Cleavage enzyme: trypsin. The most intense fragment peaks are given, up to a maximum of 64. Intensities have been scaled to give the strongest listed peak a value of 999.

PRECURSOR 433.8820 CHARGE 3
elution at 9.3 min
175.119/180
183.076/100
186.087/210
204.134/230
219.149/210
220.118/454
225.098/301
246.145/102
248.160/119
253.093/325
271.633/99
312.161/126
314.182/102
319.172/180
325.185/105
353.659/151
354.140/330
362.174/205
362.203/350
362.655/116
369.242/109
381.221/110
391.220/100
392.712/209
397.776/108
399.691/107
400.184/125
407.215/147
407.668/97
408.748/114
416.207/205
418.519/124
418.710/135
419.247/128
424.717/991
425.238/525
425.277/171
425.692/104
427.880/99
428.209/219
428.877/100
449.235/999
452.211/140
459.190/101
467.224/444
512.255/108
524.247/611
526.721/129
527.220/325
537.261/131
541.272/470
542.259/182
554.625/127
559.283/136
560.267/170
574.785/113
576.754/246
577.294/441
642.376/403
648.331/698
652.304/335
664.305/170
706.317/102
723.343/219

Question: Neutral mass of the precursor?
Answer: Neutral mass: 1298.624 Da; formula: (m/z − 1.00728) × 3.

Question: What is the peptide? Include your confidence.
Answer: HDTIGQAQSGTGK
ID confidence: near certain, 99%
Next best: -

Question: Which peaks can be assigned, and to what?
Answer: 449.235 -> y5, 648.331 -> y7, 524.247 -> b5, 467.224 -> b4, 577.294 -> y6, 362.203 -> y4, 652.304 -> b6, 354.140 -> b3, 253.093 -> b2, 225.098 -> a2, 204.134 -> y2, 428.209 -> p-NH3³⁺, 723.343 -> b7, 186.087 -> internal-GQ, 362.174 -> b7²⁺, 560.267 -> y6-NH3, 353.659 -> b7-NH3²⁺, 559.283 -> y6-H2O, 706.317 -> b7-NH3, 427.880 -> p-H2O³⁺

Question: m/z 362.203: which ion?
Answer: The signal at m/z 362.203 corresponds to y4, namely the last 4 residues (GTGK), charge 1+.

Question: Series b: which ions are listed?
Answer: b2, b3, b4, b5, b6 and b7.

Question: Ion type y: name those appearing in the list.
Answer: y2, y4, y5, y6 and y7.